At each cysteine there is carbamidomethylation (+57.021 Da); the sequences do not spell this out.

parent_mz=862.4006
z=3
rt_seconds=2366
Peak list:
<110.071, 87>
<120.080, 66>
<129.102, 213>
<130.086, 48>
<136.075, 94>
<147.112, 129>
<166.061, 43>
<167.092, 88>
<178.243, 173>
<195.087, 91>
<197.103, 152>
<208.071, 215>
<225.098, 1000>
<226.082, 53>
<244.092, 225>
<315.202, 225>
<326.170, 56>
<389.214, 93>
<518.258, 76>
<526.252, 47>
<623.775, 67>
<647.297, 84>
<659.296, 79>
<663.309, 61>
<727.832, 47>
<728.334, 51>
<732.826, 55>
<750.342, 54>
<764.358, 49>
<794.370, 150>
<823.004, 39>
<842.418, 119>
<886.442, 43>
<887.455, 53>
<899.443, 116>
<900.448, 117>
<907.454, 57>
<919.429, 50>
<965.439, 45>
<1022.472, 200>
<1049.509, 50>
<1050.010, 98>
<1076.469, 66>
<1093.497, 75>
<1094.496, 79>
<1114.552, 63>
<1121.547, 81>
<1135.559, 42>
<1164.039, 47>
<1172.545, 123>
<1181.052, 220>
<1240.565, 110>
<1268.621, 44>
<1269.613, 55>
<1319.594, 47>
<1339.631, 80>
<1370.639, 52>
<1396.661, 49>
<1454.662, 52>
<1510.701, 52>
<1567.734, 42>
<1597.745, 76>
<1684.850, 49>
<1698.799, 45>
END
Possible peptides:
- SHPLDAEHTSNGAFVDLFEENQK 99%
Modifications: none
Cleavages seen: 16 of 22
Observed mass: 2584.180 Da
Stretches of unproven order: S1-H2, P3-E7, N21-Q22
Fragment matches:
147.112 y1
389.214 y3
518.258 y4
647.297 y5
794.370 y6
907.454 y7
1022.472 y8
1121.547 y9
1268.621 y10
1339.631 y11
1396.661 y12
1510.701 y13
1597.745 y14
1698.799 y15
1181.052 y21^2+
225.098 b2
750.342 b7
623.775 b12^2+
659.296 b13^2+
732.826 b14^2+
129.102 y1-H2O
130.086 y1-NH3
1172.545 y21-NH3^2+
1240.565 y22-H2O^2+
197.103 a2
226.082 int(EN-H2O)
244.092 int(EN)
326.170 int(PLD)
526.252 int(PLDAE)
663.309 int(PLDAEH)
110.071 imm. H
120.080 imm. F

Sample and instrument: In terms of species, the sample is from Prevotella intermedia ATCC 25611 = DSM 20706. Recorded for this sample: strain: ATCC 25611; medium: brain-heart infusion and tryptic soy broth with hemin, vitamin K and cysteine; time: 24 h growth. The proteins were cleaved with trypsin. Setup: Orbitrap Fusion Lumos, HCD.